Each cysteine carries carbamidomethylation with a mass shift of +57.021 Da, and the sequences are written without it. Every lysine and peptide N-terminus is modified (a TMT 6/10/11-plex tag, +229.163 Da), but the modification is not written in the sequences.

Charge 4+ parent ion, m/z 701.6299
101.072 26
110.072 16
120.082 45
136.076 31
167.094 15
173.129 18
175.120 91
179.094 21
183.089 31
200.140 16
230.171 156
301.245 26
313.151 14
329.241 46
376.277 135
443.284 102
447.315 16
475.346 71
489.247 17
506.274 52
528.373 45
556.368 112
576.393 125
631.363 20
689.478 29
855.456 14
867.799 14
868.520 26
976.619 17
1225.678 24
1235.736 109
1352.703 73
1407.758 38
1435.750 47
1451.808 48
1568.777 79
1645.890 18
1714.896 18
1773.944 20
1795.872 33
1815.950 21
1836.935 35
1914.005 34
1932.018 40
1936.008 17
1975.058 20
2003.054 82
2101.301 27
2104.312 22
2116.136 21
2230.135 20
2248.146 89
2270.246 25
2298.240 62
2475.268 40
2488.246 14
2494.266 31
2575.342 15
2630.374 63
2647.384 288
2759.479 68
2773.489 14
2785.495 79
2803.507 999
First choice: VNIPSQVTFDTDSATIKPSFR plus a sodium ion in place of a proton (+21.982 Da), site not determined
Match confidence: 0.90
Precursor neutral mass: 2802.490 Da
Matched peaks:
parent 2803.507
cleaved tag 230.171
b3 556.368
y9 1235.736
b2 443.284
y1 175.120
y18 2248.146
b12 1568.777
b10 1352.703
b17 2298.240
y4 506.274
y11 1451.808
b11-H2O 1435.750
b1 329.241
a3 528.373
F immonium 120.082
y20 2475.268
y14 1836.935
Q immonium 101.072
a1 301.245
b6 868.520
a17 2270.246
y18-H2O 2230.135
y4-NH3 489.247
y6 976.619
y15 1936.008
internal PSQ 313.151

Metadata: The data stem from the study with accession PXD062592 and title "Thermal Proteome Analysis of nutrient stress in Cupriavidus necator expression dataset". Sample: Cupriavidus necator H16. The sample: strain: H16; material: cells. Proteins were digested with trypsin. MS/MS acquired on Q Exactive. Multiply charged fragments may be listed at their singly charged m/z, since the data were charge-deconvoluted.